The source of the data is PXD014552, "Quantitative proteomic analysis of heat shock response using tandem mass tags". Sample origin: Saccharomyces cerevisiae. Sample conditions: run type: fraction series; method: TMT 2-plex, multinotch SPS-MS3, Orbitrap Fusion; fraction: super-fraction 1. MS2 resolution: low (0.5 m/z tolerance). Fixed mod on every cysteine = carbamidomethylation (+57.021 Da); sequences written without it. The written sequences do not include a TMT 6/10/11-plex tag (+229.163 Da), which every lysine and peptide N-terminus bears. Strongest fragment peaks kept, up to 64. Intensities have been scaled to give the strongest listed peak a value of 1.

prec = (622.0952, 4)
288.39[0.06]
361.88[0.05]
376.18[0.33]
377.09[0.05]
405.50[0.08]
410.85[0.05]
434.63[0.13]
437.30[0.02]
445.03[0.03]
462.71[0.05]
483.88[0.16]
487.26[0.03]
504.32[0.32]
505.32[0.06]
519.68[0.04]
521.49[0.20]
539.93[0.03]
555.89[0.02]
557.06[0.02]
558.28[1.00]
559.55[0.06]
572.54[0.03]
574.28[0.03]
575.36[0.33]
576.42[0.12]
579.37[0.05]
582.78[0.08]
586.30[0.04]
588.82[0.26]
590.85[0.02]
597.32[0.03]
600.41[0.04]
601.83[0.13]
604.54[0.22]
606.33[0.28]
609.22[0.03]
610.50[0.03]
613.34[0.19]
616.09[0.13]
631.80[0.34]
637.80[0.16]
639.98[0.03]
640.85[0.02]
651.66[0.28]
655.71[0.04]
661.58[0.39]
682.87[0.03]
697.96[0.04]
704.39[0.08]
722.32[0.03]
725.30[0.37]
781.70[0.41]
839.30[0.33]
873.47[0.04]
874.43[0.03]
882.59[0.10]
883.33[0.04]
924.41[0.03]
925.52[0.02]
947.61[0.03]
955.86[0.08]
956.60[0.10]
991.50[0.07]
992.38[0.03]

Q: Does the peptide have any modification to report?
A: Yes, namely oxidation on M14.

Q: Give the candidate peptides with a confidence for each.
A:
1. LGSEADAKAFLDSM(ox)AQK (99%)

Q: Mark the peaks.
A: 376.18 y1; 504.32 y2; 575.36 y3; 722.32 y4; 405.50 y5++; 924.41 y6; 616.09 b8++; 651.66 b9++; 725.30 b10++; 781.70 b11++; 839.30 b12++; 882.59 b13++; 558.28 y3-NH3; 704.39 y4-H2O; 377.09 y1 iso1; 505.32 y2 iso1; 576.42 y3 iso1

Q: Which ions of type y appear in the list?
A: y1, y2, y3, y4, y5 and y6.

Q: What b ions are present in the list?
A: b8, b9, b10, b11, b12 and b13.

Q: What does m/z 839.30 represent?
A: It is b12++ at m/z 839.30: the first 12 residues (LGSEADAKAFLD), charge 2+.

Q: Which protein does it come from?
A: Fatty acid synthase subunit alpha (FAS2, P19097), residues 277 to 293.